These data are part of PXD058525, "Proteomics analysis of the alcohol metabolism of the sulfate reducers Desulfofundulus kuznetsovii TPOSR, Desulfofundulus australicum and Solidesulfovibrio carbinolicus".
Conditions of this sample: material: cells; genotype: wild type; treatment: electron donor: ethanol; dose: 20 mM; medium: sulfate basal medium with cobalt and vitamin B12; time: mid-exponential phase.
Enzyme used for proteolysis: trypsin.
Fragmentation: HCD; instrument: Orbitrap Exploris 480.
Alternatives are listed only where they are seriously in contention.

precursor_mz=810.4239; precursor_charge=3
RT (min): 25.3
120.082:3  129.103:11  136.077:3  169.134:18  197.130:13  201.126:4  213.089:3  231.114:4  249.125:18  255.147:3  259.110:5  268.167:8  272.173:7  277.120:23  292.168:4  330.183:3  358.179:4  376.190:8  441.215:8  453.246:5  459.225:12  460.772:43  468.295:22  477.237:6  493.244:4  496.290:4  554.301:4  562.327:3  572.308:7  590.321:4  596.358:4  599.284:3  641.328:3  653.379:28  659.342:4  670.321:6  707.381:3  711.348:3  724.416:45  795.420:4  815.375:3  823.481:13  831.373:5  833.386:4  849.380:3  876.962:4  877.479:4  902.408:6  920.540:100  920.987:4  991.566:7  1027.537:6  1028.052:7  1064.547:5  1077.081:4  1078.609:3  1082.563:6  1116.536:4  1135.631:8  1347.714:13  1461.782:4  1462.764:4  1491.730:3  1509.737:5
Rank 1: EFVTLSYKNPDGSAPVAGQPVPR, 99%
Bond coverage: 17 of 22
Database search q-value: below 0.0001
Source protein: Heterodisulfide reductase subunit A (C3Y92_17695, A0A4P6HU23)
Position in protein: 94-116
Neutral mass: 2428.250 Da
Peak assignments: y9 920.540; y7 724.416; y9++ 460.772; y6 653.379; b2 277.120; y4 468.295; a2 249.125; int. PV-CO 169.134; int. PV 197.130; y14 1347.714; y8 823.481; b4-H2O 459.225; y12 1135.631; b3 376.190; int. APV 268.167; b5-H2O 572.308; y2 272.173; y10 991.566; b9 1082.563; b4 477.237; y20++ 1027.537; int. PVAGQ 453.246; b14 1509.737; b2-H2O 259.110; b9-H2O 1064.547; y16++ 795.420; y21++ 1077.081; int. SYKN 493.244; int. VT 201.126; b3-H2O 358.179; y5 596.358; b5 590.321; y17++ 876.962; b6-H2O 659.342; y10++ 496.290; int. YK 292.168; imm(F) 120.082; imm(Y) 136.077; b13-NH3++ 711.348; y7-NH3 707.381; y2-NH3 255.147; b14-H2O 1491.730; a5 562.327; y11 1078.609; int. PD 213.089